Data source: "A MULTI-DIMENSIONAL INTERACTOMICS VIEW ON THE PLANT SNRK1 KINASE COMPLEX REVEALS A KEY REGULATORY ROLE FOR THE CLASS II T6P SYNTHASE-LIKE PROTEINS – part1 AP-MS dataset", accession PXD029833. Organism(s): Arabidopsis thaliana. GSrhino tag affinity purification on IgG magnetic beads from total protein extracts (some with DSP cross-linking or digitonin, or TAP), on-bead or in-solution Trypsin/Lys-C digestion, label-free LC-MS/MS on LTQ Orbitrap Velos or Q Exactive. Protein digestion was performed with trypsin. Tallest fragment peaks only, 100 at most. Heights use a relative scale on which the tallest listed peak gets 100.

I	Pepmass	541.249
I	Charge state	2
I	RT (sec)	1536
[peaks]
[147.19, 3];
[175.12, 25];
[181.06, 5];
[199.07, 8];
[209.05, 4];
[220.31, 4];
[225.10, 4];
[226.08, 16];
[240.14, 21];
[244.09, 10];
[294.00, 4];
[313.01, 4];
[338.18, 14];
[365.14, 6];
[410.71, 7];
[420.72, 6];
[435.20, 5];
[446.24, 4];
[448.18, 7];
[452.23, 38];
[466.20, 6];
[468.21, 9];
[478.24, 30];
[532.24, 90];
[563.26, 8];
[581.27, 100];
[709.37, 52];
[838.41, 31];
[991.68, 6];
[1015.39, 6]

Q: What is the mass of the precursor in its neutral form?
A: That works out to 1080.483 Da: (m/z − 1.00728) × 2.

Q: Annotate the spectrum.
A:
| m/z | ion |
|---|---|
| 175.12 | y1 |
| 338.18 | y2 |
| 452.23 | y3 |
| 581.27 | y4 |
| 709.37 | y5 |
| 838.41 | y6 |
| 244.09 | b2 |
| 435.20 | y3-NH3 |
| 563.26 | y4-H2O |
| 410.71 | y6-H2O++ |
| 468.21 | y7-NH3++ |
| 226.08 | b2-H2O |
| 532.24 | precursor-H2O++ |

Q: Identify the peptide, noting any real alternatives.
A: ENEKENYR (prob. 99%)

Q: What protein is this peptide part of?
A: Serine/threonine-protein kinase RUNKEL (RUK, F4JY37), residues 369 to 376.

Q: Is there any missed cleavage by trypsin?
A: missed=1; after K4.